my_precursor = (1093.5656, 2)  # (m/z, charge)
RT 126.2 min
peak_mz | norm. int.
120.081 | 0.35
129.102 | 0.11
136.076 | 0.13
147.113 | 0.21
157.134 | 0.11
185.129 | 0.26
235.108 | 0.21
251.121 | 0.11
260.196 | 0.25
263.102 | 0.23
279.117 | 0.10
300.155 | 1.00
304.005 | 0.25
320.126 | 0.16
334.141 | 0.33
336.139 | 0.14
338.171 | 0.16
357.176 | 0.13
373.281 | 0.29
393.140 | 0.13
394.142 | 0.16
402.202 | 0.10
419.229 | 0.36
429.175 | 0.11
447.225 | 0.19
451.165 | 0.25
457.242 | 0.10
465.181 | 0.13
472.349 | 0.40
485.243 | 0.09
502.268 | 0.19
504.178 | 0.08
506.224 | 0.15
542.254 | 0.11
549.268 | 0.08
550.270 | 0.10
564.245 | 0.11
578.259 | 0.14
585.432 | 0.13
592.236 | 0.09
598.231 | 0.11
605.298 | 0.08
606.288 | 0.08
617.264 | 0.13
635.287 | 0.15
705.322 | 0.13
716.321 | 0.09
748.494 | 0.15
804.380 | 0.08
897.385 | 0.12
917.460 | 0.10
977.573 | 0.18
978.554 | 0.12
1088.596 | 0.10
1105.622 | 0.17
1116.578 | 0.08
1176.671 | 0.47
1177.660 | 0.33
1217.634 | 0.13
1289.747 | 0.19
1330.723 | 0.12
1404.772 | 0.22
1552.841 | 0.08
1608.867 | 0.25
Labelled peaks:
- 120.081: imm. F
- 129.102: y1-H2O
- 136.076: imm. Y
- 147.113: y1
- 157.134: a2
- 185.129: b2
- 235.108: int DF-CO
- 251.121: int FM-CO
- 260.196: y2
- 263.102: int DF
- 279.117: int FM
- 300.155: b3
- 320.126: int GFD
- 334.141: int ADF
- 336.139: int FMG
- 373.281: y3
- 393.140: int NDY
- 394.142: int DFM
- 419.229: a4
- 429.175: int AQND
- 447.225: b4
- 451.165: int DFMG
- 465.181: int ADFM
- 472.349: y4
- 506.224: int NDYI
- 550.270: a5
- 578.259: b5
- 585.432: y5
- 635.287: b6
- 748.494: y6
- 897.385: b8
- 977.573: y8
- 1088.596: y9-NH3
- 1105.622: y9
- 1176.671: y10
- 1289.747: y11
- 1404.772: y12
- 1608.867: y14
Proposed peptides:
* LADFMGFDIAQNDYIVLLK	0.99
Elemental formula: C102H156N22O29S
Matched intensity: 72%
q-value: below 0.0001
Observed mass: 2185.117 Da

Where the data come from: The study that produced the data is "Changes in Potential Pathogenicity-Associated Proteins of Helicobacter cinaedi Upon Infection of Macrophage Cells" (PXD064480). Source organism: Helicobacter cinaedi CCUG 18818 = ATCC BAA-847. Digest: trypsin. Tandem mass spectra were obtained on Q Exactive HF.